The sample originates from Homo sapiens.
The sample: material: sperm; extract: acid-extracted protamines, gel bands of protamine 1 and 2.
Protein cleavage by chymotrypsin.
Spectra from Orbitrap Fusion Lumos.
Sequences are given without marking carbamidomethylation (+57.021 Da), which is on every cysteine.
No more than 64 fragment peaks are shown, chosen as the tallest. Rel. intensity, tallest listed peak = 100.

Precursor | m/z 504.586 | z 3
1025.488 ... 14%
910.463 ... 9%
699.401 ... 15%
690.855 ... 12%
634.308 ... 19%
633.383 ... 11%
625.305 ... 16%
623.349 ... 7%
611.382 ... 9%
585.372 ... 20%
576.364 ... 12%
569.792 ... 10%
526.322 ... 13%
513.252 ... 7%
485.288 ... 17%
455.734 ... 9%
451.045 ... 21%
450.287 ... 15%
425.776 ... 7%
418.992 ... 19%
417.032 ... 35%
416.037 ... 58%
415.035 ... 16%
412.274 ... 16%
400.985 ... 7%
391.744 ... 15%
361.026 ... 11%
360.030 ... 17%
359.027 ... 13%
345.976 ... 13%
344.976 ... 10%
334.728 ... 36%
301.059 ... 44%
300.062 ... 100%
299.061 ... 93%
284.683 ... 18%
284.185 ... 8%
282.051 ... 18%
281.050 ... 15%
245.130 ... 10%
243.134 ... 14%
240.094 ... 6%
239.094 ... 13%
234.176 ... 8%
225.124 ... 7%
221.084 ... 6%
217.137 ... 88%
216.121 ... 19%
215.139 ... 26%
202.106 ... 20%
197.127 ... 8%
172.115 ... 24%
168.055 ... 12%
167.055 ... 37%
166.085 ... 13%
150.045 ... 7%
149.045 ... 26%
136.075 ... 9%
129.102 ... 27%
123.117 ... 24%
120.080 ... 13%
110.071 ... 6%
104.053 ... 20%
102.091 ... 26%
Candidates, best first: {"MLELDGTENKSKF": "50%", "MIELDGTENKSKF": "50%"}
These differ only by I and L, which have the same mass.
Observed mass: 1510.736 Da
Peak assignments (best match): 104.053 is immonium M | 120.080 is immonium F | 166.085 is y1+ | 217.137 is a2+ | 245.130 is b2+ | 455.734 is y8++ | 513.252 is y9++ | 569.792 is y10++ | 623.349 is y5+ | 625.305 is y11-H2O++ | 634.308 is y11++ | 690.855 is y12++ | 910.463 is y8+ | 1025.488 is y9+